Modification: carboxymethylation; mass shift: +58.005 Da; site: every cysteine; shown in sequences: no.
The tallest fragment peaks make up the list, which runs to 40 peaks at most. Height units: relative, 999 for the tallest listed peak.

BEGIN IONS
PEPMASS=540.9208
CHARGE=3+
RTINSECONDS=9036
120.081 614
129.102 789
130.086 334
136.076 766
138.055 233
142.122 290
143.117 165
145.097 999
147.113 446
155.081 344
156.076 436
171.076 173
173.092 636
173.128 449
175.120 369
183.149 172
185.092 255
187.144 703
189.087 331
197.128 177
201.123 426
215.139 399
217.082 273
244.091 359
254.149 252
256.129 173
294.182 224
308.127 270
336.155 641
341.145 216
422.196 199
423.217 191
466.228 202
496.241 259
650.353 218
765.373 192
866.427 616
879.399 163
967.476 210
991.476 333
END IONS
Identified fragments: 147.113 y1 | 308.127 y2 | 991.476 y8 | 496.241 y8^2 | 173.092 b2 | 129.102 y1-H2O | 130.086 y1-NH3 | 155.081 b2-H2O | 145.097 a2 | 244.091 int(AGD)
Potential peptides:
  TAAGDVDPSKELECK [highly likely]
PTMs: only the fixed ones | Elemental formula: C66H109N17O28S | Calculated mass: 1619.7349 Da | Cleavages seen: 4 of 14

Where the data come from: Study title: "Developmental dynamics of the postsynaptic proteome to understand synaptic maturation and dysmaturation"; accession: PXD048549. The study covers Callithrix jacchus and Mus musculus. Recorded for this sample: health: normal; time: adult; extract: postsynaptic density fraction. The protease here was trypsin. Peptides were fragmented with HCD and the spectra were recorded on Q Exactive HF-X.